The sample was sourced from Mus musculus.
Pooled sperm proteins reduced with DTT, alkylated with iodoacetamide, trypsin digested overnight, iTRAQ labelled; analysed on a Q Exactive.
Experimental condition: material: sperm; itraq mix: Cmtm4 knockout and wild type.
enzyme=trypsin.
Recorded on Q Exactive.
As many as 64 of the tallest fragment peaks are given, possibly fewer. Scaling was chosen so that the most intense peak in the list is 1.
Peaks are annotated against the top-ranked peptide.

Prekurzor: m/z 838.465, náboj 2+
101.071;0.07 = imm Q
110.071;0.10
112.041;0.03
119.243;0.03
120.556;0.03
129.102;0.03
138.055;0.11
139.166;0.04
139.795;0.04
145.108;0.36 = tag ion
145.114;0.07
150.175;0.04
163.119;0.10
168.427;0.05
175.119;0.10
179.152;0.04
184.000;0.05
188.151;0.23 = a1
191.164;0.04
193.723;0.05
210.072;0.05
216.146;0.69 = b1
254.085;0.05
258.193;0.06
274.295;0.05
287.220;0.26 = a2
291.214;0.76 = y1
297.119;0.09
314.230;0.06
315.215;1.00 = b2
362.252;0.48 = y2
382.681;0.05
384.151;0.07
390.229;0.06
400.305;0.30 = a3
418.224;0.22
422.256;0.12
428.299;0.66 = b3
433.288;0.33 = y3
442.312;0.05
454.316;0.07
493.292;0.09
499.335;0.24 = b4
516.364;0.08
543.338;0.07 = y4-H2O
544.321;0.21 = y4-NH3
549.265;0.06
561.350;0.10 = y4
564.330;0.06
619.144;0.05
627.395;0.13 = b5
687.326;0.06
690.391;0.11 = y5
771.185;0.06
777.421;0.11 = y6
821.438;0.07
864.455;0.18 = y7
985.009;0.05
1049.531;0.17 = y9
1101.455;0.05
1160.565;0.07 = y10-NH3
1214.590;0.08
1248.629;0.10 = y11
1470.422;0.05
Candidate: (itraq4)-AVLAQGQSSEQAAK(itraq4) 99%
Molecular formula: C65[13C]6H122N20[15N]2O24
Calculated mass: 1674.9144 Da
Backbone bonds with an ion: 12 of 13
Species: Mus musculus
Precursor neutral mass: 1674.915 Da